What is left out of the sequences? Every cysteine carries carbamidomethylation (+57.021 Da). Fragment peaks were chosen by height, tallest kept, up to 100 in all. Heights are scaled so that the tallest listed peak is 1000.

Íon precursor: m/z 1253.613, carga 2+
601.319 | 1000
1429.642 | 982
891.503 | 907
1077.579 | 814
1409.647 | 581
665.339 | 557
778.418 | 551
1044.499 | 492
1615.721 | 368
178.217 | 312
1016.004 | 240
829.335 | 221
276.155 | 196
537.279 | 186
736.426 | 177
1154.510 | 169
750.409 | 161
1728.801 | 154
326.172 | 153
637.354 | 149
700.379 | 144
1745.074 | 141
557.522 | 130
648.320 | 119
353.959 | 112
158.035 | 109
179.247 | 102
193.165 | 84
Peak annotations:
y2+: 276.155
y5+: 601.319
y6+: 700.379
y9+: 1044.499
y12+: 1429.642
y13+: 1615.721
y14+: 1728.801
b5+: 537.279
b6+: 665.339
b7+: 778.418
b8+: 891.503
b9+: 1077.579
int PLD: 326.172
Matches:
1) TGLQHQIIWPCQPSCVPLDEK	90%
Modified residues: only the fixed ones
Formula: C110H172N30O33S2
Theoretical neutral mass: 2505.2145 Da
Bond coverage: 9 of 20
Protein's organism: Homo sapiens
Order not fixed by the main ion series: T1-H5, P10-Q12, P13-C15, P17-D19, E20-K21

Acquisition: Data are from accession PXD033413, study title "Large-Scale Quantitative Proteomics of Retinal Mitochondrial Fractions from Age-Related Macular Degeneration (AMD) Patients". The sample under study is from Homo sapiens. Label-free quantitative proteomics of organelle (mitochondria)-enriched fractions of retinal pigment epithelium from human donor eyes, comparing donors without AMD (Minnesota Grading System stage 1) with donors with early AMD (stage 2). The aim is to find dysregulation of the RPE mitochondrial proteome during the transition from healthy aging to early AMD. Experimental condition: material: retinal pigment epithelium, organelle-enriched fraction; clinical group: early AMD (Minnesota Grading System stage 2). The peptides come from proteins digested with trypsin. Mass spectrometer: Orbitrap Fusion Lumos.